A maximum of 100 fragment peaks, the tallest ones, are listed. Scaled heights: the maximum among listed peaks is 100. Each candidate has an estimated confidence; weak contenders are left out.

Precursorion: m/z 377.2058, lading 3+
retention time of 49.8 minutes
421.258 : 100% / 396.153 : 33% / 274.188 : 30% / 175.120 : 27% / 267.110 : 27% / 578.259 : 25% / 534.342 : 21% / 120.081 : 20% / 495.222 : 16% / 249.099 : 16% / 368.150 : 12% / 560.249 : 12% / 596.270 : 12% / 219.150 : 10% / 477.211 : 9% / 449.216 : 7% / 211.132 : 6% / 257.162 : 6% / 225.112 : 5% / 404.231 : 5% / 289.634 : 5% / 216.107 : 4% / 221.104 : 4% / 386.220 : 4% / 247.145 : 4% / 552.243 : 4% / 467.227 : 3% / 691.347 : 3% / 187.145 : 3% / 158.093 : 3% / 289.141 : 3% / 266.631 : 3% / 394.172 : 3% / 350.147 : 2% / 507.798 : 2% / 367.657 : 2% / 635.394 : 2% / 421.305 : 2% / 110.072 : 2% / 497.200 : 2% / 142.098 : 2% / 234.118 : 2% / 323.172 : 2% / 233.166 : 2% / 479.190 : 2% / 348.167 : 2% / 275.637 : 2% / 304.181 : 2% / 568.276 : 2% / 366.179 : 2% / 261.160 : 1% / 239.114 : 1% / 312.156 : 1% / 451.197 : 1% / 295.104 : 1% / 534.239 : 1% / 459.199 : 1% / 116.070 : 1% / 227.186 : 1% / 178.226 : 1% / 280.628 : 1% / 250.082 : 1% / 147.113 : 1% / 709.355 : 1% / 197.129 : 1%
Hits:
#1 EHEVTIFVR | high
Modifications: none; Molecular formula: C51H80N14O15; Bonds covered: 7 of 8; Protein: ATP-citrate synthase (Acly, Q91V92); Location: 370-378; Observed mass: 1128.596 Da; Order not fixed by the main ion series: E1-H2
Assignments: 421.258 [y3] | 396.153 [b3] | 274.188 [y2] | 175.120 [y1] | 267.110 [b2] | 578.259 [b5-H2O] | 534.342 [y4] | 120.081 [imm F] | 495.222 [b4] | 249.099 [b2-H2O] | 596.270 [b5] | 219.150 [int(FV-CO)] | 477.211 [b4-H2O] | 211.132 [y3 2+] | 257.162 [y2-NH3] | 404.231 [y3-NH3] | 289.634 [b5-H2O 2+] | 247.145 [int(FV)] | 467.227 [a4] | 691.347 [b6-H2O] | 158.093 [y1-NH3] | 635.394 [y5] | 110.072 [imm H] | 233.166 [int(IF-CO)] | 348.167 [int(HEV-H2O)] | 568.276 [a5] | 366.179 [int(HEV)] | 261.160 [int(IF)] | 239.114 [a2] | 709.355 [b6]

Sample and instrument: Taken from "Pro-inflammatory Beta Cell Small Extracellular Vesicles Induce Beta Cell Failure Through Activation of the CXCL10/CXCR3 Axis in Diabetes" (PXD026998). In terms of species, the sample is from Mus musculus. Recorded for this sample: strain: MIN6; material: small extracellular vesicles from beta cells; treatment: pro-inflammatory cytokines. For digestion, trypsin was used. How were the spectra acquired? On Orbitrap Fusion Lumos, using HCD.